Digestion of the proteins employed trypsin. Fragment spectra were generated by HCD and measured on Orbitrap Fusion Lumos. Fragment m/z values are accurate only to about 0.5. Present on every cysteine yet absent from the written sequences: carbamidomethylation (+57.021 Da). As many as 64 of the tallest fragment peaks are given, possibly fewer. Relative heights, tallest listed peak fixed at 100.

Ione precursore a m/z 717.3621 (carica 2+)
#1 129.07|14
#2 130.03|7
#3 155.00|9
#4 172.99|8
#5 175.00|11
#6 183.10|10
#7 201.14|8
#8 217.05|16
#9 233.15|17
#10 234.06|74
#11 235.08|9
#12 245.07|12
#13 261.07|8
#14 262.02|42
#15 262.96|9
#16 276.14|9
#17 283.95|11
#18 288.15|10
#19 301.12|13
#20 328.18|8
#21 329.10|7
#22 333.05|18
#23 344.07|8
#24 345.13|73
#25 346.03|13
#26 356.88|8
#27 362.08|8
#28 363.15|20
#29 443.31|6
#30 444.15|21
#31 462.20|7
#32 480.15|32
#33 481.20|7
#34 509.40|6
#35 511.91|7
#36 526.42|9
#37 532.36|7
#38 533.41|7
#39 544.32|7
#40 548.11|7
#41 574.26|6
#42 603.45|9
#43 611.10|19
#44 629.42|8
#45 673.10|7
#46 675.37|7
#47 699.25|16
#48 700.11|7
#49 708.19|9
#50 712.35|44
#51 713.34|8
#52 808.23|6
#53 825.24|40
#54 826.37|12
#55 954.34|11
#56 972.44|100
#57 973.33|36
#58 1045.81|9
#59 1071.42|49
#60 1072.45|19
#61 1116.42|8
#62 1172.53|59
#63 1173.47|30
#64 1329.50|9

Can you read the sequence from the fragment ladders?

The 2+ precursor ion, m/z 717.3621, has neutral mass 1432.710 Da.

The y ions, taken from the C-terminus, build up from water plus a proton (19.018):
y2 276.14: +257.12 = a gap that could be A + W, or C(+57.02) + P, or E + K/Q, or R + T
y3 333.05: +56.91 = G
y4 480.15: +147.10 = F
y5 611.10: +130.95 = M
y6 712.35: +101.25 = T
y7 825.24: +112.89 = L/I
y8 972.44: +147.20 = F
y9 1071.42: +98.98 = V
y10 1172.53: +101.11 = T
From: last y ion; to: whole peptide (MH+); difference: 261.19 = a gap that could be C(+57.02) + T, or F + N, or M(+15.99) + N

b ladder from the N-terminus, baseline proton = 1.007:
b2 262.02: +261.01 = a gap that could be C(+57.02) + T, or F + N, or M(+15.99) + N
b3 363.15: +101.13 = T
b ion 954.34: +591.19 = a gap (residues unknown)

These singly charged ions give only part of the sequence: [261.01]TVFLTMFG[257.12]. Any L could be I.

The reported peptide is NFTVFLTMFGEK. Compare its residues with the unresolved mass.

261.01: NF, 261.111 by calculation
257.12: EK, 257.138 by calculation
The peptide's calculated mass is 1432.706 Da.

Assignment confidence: 0.99
Identified fragments: 129.07 -> y1-18, 234.06 -> a2, 245.07 -> b2-17, 262.02 -> b2, 276.14 -> y2, 333.05 -> y3, 345.13 -> b3-18, 356.88 -> y6(2+), 363.15 -> b3, 444.15 -> b4-18, 480.15 -> y4, 481.20 -> y4 iso1, 611.10 -> y5, 708.19 -> precursor-18(2+), 712.35 -> y6, 713.34 -> y6 iso1, 808.23 -> y7-17, 825.24 -> y7, 826.37 -> y7 iso1, 954.34 -> b8, 972.44 -> y8, 973.33 -> y8 iso1, 1071.42 -> y9, 1072.45 -> y9 iso1, 1172.53 -> y10, 1173.47 -> y10 iso1